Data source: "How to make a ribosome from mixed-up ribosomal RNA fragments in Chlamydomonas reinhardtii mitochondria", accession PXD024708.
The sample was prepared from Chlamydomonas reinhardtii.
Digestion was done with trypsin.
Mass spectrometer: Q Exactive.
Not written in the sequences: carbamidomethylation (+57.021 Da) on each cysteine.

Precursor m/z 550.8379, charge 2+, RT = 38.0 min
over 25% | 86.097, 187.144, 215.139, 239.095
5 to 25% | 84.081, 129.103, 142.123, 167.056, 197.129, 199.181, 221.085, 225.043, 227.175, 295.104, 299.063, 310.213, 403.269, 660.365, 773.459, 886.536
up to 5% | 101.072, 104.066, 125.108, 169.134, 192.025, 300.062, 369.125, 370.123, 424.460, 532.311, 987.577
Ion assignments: 403.269 (y3 +QKK) | 532.311 (y4 +E) | 660.365 (y5 +Q) | 773.459 (y6 +I) | 886.536 (y7 +I) | 987.577 (y8 +T) | 215.139 (b2 +LT) | 129.103 (y1-H2O) | 197.129 (b2-H2O) | 310.213 (b3-H2O) | 187.144 (a2) | 199.181 (int II-CO) | 227.175 (int II) | 84.081 (immonium K-NH3) | 86.097 (immonium L/I) | 101.072 (immonium Q)
Top hit: LTIIQEQKK (almost certain, 99%)
PTMs: none; Chemical formula: C49H89N13O15; Calculated monoisotopic mass: 1099.6601 Da; Matched intensity: 73%; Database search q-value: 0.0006; From protein: 40S ribosomal protein S4 (CHLRE_06g308250v5, A8IMP6); Taxon: Chlamydomonas reinhardtii; Order taken from the database: Q7-K9